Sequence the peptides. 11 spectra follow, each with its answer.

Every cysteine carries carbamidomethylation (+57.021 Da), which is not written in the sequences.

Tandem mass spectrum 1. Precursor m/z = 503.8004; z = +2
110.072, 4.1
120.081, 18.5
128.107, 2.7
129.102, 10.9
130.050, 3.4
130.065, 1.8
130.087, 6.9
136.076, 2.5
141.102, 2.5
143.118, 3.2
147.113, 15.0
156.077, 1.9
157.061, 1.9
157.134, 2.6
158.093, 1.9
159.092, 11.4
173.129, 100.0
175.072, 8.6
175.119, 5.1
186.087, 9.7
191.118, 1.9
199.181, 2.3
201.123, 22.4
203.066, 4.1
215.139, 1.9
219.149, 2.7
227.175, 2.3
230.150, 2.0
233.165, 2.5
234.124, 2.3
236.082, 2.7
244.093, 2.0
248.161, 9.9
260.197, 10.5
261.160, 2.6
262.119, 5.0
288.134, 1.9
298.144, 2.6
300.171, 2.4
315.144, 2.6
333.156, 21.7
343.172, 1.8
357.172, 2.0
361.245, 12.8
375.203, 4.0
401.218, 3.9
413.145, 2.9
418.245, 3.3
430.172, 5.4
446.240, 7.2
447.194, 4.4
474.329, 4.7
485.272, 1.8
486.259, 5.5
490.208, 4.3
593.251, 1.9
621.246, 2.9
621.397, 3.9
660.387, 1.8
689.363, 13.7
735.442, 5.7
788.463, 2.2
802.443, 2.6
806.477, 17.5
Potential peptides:
1. SLANFILTK (prob. 99%)
Precursor mass error: +0.4 ppm
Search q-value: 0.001
Order taken from the database: S1-L2
Matched peaks:
| m/z | ion |
|---|---|
| 120.081 | F immonium |
| 129.102 | y1-H2O |
| 130.087 | y1-NH3 |
| 147.113 | y1 |
| 158.093 | internal-AN-CO |
| 173.129 | a2 |
| 186.087 | internal-AN |
| 199.181 | internal-IL-CO |
| 201.123 | b2 |
| 215.139 | internal-LT |
| 227.175 | internal-IL |
| 230.150 | y2-H2O |
| 233.165 | internal-FI-CO |
| 234.124 | internal-NF-CO |
| 248.161 | y2 |
| 261.160 | internal-FI |
| 262.119 | internal-NF |
| 333.156 | internal-ANF |
| 361.245 | y3 |
| 375.203 | internal-NFI |
| 446.240 | internal-LANF |
| 474.329 | y4 |
| 621.397 | y5 |
| 735.442 | y6 |
| 788.463 | y7-H2O |
| 806.477 | y7 |

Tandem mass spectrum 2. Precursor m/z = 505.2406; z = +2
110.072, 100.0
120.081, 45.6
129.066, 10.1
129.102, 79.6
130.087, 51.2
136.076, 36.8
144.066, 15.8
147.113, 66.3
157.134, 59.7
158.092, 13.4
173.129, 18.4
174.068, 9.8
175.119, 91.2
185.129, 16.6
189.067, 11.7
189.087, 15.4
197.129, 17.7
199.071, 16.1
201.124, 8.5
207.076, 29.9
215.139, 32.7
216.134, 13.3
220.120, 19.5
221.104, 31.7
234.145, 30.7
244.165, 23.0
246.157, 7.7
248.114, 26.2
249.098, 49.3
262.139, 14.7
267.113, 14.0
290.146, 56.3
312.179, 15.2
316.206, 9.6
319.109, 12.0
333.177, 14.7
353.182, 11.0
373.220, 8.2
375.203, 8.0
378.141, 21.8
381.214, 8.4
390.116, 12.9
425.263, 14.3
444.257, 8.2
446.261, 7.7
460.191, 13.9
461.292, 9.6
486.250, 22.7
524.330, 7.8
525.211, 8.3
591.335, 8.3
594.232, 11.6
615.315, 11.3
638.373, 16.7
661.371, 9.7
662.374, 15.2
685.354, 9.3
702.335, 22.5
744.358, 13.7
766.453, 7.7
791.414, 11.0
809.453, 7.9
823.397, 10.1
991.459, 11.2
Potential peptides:
1. QHEFSFSK (prob. 99%)
Precursor mass error: +0.2 ppm
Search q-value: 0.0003
Protein's organism: Spodoptera frugiperda
Order taken from the database: Q1-H2, F4-S5
Matched peaks:
| m/z | ion |
|---|---|
| 110.072 | H immonium |
| 120.081 | F immonium |
| 129.102 | y1-H2O |
| 130.087 | y1-NH3 |
| 147.113 | y1 |
| 216.134 | y2-H2O |
| 234.145 | y2 |
| 248.114 | b2-H2O |
| 249.098 | b2-NH3 |
| 378.141 | b3-NH3 |
| 381.214 | y3 |
| 525.211 | b4-NH3 |
| 615.315 | y5 |
| 744.358 | y6 |

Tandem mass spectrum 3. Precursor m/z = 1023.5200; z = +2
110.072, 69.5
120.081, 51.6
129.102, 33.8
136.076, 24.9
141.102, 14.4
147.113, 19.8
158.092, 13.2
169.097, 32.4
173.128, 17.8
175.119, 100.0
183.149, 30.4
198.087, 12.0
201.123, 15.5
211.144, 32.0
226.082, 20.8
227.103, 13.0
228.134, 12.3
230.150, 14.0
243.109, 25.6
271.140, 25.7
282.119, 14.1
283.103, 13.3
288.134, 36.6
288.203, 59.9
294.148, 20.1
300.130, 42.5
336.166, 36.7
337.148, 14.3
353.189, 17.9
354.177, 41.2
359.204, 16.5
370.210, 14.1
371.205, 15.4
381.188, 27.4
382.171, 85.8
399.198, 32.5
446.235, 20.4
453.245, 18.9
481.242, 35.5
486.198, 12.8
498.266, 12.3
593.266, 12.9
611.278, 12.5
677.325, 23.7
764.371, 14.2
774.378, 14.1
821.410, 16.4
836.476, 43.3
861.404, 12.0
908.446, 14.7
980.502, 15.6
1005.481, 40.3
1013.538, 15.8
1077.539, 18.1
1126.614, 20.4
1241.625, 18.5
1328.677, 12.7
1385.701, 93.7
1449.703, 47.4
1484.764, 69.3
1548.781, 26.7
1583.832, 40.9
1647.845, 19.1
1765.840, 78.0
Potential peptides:
1. QNGVVVGSDIAELLM[Oxidation]NNTR (prob. 90%)
Precursor mass error: +2.1 ppm
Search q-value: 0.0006
Order taken from the database: Q1-N2, G7-I10, A11-L13, L14-T18
Matched peaks:
| m/z | ion |
|---|---|
| 158.092 | y1-NH3 |
| 175.119 | y1 |
| 226.082 | b2-NH3 |
| 243.109 | b2 |
| 271.140 | internal-NGV |
| 282.119 | b3-H2O |
| 283.103 | b3-NH3 |
| 300.130 | b3 |
| 370.210 | internal-NGVV |
| 371.205 | a4 |
| 381.188 | b4-H2O |
| 382.171 | b4-NH3 |
| 399.198 | b4 |
| 481.242 | b5-NH3 |
| 498.266 | b5 |
| 764.371 | y6 |
| 1013.538 | y9-CH4SO |
| 1077.539 | y9 |
| 1328.677 | y12-CH4SO |
| 1385.701 | y13-CH4SO |
| 1449.703 | y13 |
| 1484.764 | y14-CH4SO |
| 1548.781 | y14 |
| 1583.832 | y15-CH4SO |
| 1647.845 | y15 |

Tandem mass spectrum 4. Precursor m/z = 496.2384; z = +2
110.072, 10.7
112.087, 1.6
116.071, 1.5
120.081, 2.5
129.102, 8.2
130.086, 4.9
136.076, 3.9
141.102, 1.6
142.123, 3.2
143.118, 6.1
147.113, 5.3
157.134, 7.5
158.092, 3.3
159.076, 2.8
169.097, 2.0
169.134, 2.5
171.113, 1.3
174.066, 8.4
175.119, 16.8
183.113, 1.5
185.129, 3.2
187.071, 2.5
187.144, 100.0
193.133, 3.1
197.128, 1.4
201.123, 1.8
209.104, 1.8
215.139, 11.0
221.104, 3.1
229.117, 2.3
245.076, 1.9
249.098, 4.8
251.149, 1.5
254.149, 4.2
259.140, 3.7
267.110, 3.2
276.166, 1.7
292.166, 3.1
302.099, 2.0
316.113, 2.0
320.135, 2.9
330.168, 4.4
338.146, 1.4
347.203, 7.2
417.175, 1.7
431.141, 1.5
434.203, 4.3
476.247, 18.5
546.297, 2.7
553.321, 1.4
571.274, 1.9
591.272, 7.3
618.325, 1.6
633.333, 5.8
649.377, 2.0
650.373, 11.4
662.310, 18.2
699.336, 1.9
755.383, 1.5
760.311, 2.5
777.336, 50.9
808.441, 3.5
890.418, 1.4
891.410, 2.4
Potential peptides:
1. TLDADEATR (prob. 99%)
Precursor mass error: +0.4 ppm
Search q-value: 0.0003
Order taken from the database: none
Matched peaks:
| m/z | ion |
|---|---|
| 112.087 | R-NH3 immonium |
| 158.092 | y1-NH3 |
| 159.076 | internal-DA-CO |
| 175.119 | y1 |
| 187.071 | internal-DA |
| 187.144 | a2 |
| 197.128 | b2-H2O |
| 201.123 | internal-LD-CO |
| 215.139 | b2 |
| 229.117 | internal-LD |
| 245.076 | internal-DE |
| 259.140 | y2-NH3 |
| 276.166 | y2 |
| 302.099 | internal-DAD |
| 316.113 | internal-ADE |
| 330.168 | b3 |
| 347.203 | y3 |
| 431.141 | internal-DADE |
| 476.247 | y4 |
| 591.272 | y5 |
| 662.310 | y6 |
| 760.311 | y7-NH3 |
| 777.336 | y7 |
| 890.418 | y8 |

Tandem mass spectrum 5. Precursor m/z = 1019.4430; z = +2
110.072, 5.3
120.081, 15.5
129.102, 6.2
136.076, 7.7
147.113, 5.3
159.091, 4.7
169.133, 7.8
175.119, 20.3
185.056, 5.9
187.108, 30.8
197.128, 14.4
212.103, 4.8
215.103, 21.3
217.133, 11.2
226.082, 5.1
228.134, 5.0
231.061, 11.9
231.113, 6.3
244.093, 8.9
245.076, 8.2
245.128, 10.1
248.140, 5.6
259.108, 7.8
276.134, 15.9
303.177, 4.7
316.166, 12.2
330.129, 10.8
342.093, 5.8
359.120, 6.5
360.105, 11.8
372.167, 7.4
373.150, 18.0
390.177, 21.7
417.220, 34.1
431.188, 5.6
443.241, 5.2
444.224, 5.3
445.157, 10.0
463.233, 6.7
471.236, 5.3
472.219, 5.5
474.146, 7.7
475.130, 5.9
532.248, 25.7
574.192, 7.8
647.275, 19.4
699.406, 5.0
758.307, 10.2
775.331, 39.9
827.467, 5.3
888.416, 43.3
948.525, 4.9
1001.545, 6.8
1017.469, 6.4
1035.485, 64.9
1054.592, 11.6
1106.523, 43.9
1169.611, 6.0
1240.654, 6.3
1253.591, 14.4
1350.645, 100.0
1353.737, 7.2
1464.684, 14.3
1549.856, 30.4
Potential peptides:
1. DVDDENPFAFIQDDNQR (prob. 99%)
Precursor mass error: +0.1 ppm
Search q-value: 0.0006
Protein's organism: Spodoptera frugiperda
Order taken from the database: D1-V2
Matched peaks:
| m/z | ion |
|---|---|
| 120.081 | F immonium |
| 175.119 | y1 |
| 187.108 | a2 |
| 212.103 | internal-NP |
| 215.103 | b2 |
| 217.133 | internal-PF-CO |
| 226.082 | internal-EN-H2O |
| 231.061 | internal-DD |
| 244.093 | internal-EN |
| 245.076 | internal-DE |
| 245.128 | internal-PF |
| 303.177 | y2 |
| 316.166 | internal-PFA |
| 330.129 | b3 |
| 342.093 | internal-DDE-H2O |
| 359.120 | internal-DEN |
| 360.105 | internal-DDE |
| 417.220 | y3 |
| 445.157 | b4 |
| 463.233 | internal-PFAF |
| 474.146 | internal-DDEN |
| 532.248 | y4 |
| 647.275 | y5 |
| 758.307 | y6-NH3 |
| 775.331 | y6 |
| 888.416 | y7 |
| 1017.469 | y8-H2O |
| 1035.485 | y8 |
| 1106.523 | y9 |
| 1253.591 | y10 |
| 1350.645 | y11 |
| 1464.684 | y12 |

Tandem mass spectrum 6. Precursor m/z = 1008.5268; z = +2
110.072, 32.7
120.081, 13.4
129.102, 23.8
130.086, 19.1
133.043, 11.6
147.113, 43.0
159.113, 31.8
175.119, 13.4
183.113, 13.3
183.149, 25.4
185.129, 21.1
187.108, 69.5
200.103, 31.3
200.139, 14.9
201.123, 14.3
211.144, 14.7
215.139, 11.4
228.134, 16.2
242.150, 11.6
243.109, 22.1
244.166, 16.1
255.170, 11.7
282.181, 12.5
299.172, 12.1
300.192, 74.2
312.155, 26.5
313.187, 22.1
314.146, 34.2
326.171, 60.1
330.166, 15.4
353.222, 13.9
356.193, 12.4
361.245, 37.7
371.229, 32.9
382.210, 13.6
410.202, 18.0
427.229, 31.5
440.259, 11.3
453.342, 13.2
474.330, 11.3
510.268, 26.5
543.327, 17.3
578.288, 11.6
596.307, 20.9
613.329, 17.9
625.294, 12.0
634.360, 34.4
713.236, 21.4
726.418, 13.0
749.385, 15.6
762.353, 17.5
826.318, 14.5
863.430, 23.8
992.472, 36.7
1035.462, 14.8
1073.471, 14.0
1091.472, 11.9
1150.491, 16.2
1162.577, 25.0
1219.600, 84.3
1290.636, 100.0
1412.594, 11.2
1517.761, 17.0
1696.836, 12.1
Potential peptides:
1. SVIAQNIAGGIENDCITIK (prob. 99%)
Precursor mass error: +1.6 ppm
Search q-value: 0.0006
Order taken from the database: S1-V2, G10-I11, T17-I18
Matched peaks:
| m/z | ion |
|---|---|
| 129.102 | y1-H2O |
| 130.086 | y1-NH3 |
| 133.043 | C(cam) immonium |
| 147.113 | y1 |
| 159.113 | a2 |
| 185.129 | internal-IA |
| 187.108 | b2 |
| 200.103 | internal-AQ |
| 200.139 | internal-NI-CO |
| 215.139 | internal-IT |
| 228.134 | internal-NI |
| 242.150 | internal-IAG |
| 243.109 | internal-QN |
| 282.181 | b3-H2O |
| 299.172 | internal-NIA |
| 300.192 | b3 |
| 313.187 | internal-IAQ |
| 314.146 | internal-AQN |
| 353.222 | b4-H2O |
| 356.193 | internal-QNI |
| 361.245 | y3 |
| 371.229 | b4 |
| 427.229 | internal-IAQN |
| 474.330 | y4 |
| 596.307 | b6-NH3 |
| 613.329 | b6 |
| 634.360 | y5 |
| 726.418 | b7 |
| 749.385 | y6 |
| 863.430 | y7 |
| 992.472 | y8 |
| 1162.577 | y10 |
| 1219.600 | y11 |
| 1290.636 | y12 |
| 1517.761 | y14 |

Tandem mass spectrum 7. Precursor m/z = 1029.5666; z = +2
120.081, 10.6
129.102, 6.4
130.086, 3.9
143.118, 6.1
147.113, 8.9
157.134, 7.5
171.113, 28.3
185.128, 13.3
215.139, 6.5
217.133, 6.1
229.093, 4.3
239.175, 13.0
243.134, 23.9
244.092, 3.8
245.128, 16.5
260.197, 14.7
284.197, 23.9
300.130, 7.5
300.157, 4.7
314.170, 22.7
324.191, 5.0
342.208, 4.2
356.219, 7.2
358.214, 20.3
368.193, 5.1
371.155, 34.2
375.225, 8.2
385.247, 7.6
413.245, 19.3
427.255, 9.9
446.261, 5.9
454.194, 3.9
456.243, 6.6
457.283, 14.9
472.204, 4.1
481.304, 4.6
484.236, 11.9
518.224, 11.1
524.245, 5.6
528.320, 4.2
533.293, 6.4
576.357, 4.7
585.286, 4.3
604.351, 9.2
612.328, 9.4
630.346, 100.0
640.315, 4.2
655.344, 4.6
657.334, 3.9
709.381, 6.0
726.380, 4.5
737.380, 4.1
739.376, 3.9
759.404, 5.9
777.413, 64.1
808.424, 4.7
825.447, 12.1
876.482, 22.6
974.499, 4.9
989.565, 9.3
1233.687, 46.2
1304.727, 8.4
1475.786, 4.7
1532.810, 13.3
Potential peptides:
1. VALELGGNAPFIVFPSADIK (prob. 99%)
Precursor mass error: -0.5 ppm
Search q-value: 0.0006
Order taken from the database: V1-A2, E4-L5, G7-N8, P10-F11
Matched peaks:
| m/z | ion |
|---|---|
| 120.081 | F immonium |
| 129.102 | y1-H2O |
| 130.086 | y1-NH3 |
| 143.118 | a2 |
| 147.113 | y1 |
| 157.134 | internal-AL-CO |
| 171.113 | b2 |
| 185.128 | internal-AL |
| 215.139 | internal-LE-CO |
| 217.133 | internal-PF-CO |
| 229.093 | internal-GGN |
| 243.134 | internal-LE |
| 245.128 | internal-PF |
| 260.197 | y2 |
| 284.197 | b3 |
| 300.130 | internal-GGNA |
| 300.157 | internal-ELG |
| 314.170 | internal-ALE |
| 356.219 | internal-LEL |
| 358.214 | internal-PFI |
| 371.155 | internal-PSAD |
| 375.225 | y3 |
| 427.255 | internal-ALEL |
| 446.261 | y4 |
| 457.283 | internal-PFIV |
| 533.293 | y5 |
| 604.351 | internal-PFIVF |
| 630.346 | y6 |
| 737.380 | b8-NH3 |
| 759.404 | y7-H2O |
| 777.413 | y7 |
| 808.424 | b9-NH3 |
| 825.447 | b9 |
| 876.482 | y8 |
| 989.565 | y9 |
| 1233.687 | y11 |
| 1304.727 | y12 |
| 1475.786 | y14 |
| 1532.810 | y15 |

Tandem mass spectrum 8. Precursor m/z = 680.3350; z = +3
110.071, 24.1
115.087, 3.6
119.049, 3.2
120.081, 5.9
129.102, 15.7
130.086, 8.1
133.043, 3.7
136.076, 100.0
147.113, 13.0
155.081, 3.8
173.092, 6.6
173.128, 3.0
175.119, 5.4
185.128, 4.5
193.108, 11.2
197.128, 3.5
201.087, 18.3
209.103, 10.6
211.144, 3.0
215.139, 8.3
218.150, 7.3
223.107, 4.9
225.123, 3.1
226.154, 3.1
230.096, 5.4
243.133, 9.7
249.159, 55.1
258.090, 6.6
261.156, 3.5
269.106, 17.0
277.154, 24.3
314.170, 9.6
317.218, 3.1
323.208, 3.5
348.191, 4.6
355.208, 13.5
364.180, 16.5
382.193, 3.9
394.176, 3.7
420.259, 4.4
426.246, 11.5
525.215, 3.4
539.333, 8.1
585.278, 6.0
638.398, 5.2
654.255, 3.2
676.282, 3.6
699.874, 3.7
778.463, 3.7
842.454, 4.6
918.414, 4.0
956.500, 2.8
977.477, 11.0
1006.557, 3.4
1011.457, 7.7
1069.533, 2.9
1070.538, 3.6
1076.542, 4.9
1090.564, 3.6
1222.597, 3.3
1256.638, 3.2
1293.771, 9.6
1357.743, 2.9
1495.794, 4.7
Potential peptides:
1. YLAELESYNNGM[Oxidation]VLAHAK (prob. 99%)
Precursor mass error: +0.1 ppm
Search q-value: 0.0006
Order taken from the database: Y1-L2, E4-Y8, G11-M12
Matched peaks:
| m/z | ion |
|---|---|
| 110.071 | H immonium |
| 129.102 | y1-H2O |
| 130.086 | y1-NH3 |
| 136.076 | Y immonium |
| 147.113 | y1 |
| 173.092 | internal-AE-CO |
| 185.128 | internal-LA |
| 201.087 | internal-AE |
| 209.103 | internal-AH |
| 215.139 | internal-EL-CO |
| 218.150 | y2 |
| 225.123 | internal-EL-H2O |
| 243.133 | internal-EL |
| 249.159 | a2 |
| 277.154 | b2 |
| 314.170 | internal-LAE |
| 348.191 | b3 |
| 355.208 | y3 |
| 426.246 | y4 |
| 539.333 | y5 |
| 638.398 | y6 |
| 842.454 | y8 |
| 956.500 | y9 |
| 1070.538 | y10 |
| 1256.638 | y12-CH4SO |

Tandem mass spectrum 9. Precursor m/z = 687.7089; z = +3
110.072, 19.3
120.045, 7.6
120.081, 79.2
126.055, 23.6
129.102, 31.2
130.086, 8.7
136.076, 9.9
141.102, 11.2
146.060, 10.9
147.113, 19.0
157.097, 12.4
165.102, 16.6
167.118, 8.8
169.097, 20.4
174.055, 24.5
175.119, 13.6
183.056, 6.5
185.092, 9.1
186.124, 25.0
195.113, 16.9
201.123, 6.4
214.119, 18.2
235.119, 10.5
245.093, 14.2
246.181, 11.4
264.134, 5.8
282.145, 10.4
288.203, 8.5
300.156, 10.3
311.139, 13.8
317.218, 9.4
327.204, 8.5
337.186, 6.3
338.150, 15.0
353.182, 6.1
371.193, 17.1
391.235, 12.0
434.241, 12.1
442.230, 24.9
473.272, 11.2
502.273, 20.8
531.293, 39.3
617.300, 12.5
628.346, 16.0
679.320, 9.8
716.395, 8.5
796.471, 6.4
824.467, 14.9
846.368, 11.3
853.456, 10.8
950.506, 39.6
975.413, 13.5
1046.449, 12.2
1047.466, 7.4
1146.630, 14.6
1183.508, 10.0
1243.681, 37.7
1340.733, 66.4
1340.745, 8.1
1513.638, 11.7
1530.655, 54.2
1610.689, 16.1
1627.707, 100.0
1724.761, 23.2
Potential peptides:
1. LSSPPAPAPPPVPHAATPTQK (prob. 90%)
Precursor mass error: -0.3 ppm
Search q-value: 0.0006
Protein's organism: Spodoptera frugiperda
Order taken from the database: L1-S2, S3-A8, P11-V12, A15-T17, P18-Q20
Matched peaks:
| m/z | ion |
|---|---|
| 110.072 | H immonium |
| 129.102 | y1-H2O |
| 130.086 | y1-NH3 |
| 147.113 | y1 |
| 201.123 | b2 |
| 264.134 | internal-SPP-H2O |
| 282.145 | internal-SPP |
| 300.156 | internal-TPT |
| 337.186 | internal-PAPA |
| 353.182 | internal-SPPA |
| 371.193 | internal-ATPT |
| 391.235 | internal-PPPV |
| 434.241 | internal-PPAPA |
| 473.272 | y4 |
| 531.293 | internal-PPAPAP |
| 716.395 | y7 |
| 853.456 | y8 |
| 950.506 | y9 |
| 1146.630 | y11 |
| 1243.681 | y12 |
| 1340.733 | y13 |

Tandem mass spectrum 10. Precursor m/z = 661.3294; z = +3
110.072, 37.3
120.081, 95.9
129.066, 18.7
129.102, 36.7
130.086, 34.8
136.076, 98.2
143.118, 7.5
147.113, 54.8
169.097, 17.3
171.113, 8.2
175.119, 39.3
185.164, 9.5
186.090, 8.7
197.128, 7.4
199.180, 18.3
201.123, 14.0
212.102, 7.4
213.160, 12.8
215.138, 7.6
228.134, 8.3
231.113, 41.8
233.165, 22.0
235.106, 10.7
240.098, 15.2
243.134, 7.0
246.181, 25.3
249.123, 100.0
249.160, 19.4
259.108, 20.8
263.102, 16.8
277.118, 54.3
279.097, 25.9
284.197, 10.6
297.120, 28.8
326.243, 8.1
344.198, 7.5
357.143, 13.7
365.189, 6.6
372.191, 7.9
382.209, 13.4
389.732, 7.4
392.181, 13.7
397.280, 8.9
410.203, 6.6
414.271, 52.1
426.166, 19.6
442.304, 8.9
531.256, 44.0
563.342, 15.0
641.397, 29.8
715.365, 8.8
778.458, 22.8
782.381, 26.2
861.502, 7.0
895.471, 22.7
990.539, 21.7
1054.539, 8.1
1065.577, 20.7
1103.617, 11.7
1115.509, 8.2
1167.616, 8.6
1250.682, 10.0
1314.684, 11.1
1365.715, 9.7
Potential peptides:
1. EFIYDFIEM[Oxidation]HGGLPAVK (prob. 99%)
Precursor mass error: +0.4 ppm
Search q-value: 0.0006
Order taken from the database: E1-F2, I3-Y4, E8-M9, G11-L13, P14-A15
Matched peaks:
| m/z | ion |
|---|---|
| 110.072 | H immonium |
| 120.081 | F immonium |
| 129.102 | y1-H2O |
| 130.086 | y1-NH3 |
| 136.076 | Y immonium |
| 143.118 | internal-GL-CO |
| 147.113 | y1 |
| 169.097 | internal-PA |
| 171.113 | internal-GL |
| 215.138 | internal-IE-CO |
| 228.134 | internal-GGL |
| 235.106 | internal-DF-CO |
| 243.134 | internal-IE |
| 246.181 | y2 |
| 249.123 | a2 |
| 259.108 | b2-H2O |
| 263.102 | internal-DF |
| 277.118 | b2 |
| 279.097 | internal-YD |
| 372.191 | b3-H2O |
| 389.732 | y8(2+) |
| 392.181 | internal-IYD |
| 414.271 | y4 |
| 426.166 | internal-YDF |
| 641.397 | y7 |
| 715.365 | y13(2+) |
| 778.458 | y8 |
| 990.539 | y10-CH4SO |
| 1054.539 | y10 |
| 1103.617 | y11-CH4SO |
| 1167.616 | y11 |
| 1250.682 | y12-CH4SO |
| 1314.684 | y12 |
| 1365.715 | y13-CH4SO |

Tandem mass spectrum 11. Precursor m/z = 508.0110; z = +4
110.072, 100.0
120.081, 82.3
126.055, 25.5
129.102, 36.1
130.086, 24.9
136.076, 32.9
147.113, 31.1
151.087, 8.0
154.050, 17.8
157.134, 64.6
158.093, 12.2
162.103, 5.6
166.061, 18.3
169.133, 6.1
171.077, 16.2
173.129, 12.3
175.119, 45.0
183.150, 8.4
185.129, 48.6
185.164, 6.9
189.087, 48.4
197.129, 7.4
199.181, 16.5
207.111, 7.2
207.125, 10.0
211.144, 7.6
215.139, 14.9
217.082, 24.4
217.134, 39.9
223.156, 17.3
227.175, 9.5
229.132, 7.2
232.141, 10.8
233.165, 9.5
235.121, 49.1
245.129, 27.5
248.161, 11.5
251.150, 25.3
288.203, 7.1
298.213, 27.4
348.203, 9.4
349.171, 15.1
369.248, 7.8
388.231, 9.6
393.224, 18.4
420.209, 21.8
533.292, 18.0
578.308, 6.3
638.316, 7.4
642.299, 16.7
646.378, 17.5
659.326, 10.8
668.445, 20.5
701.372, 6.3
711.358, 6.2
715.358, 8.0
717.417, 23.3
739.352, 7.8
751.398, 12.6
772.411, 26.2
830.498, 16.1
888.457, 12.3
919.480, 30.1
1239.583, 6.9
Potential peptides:
1. SEIPHLLYGMHLENFTK (prob. 90%)
Precursor mass error: +0.5 ppm
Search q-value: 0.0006
Order taken from the database: S1-E2, I3-L7, Y8-M10, E13-F15
Matched peaks:
| m/z | ion |
|---|---|
| 110.072 | H immonium |
| 120.081 | F immonium |
| 129.102 | y1-H2O |
| 130.086 | y1-NH3 |
| 136.076 | Y immonium |
| 147.113 | y1 |
| 189.087 | a2 |
| 217.082 | b2 |
| 248.161 | y2 |
| 348.203 | internal-IPH |
| 638.316 | y5 |
| 751.398 | y6 |
| 888.457 | y7 |
| 1239.583 | y10 |

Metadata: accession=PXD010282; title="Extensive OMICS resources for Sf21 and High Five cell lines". The study's record names Spodoptera frugiperda and Trichoplusia ni. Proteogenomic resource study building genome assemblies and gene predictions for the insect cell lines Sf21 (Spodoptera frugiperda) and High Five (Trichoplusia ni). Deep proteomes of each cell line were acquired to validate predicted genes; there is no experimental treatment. Protease for the digest: trypsin. Charge deconvolution was applied to those fragments whose charge was readable.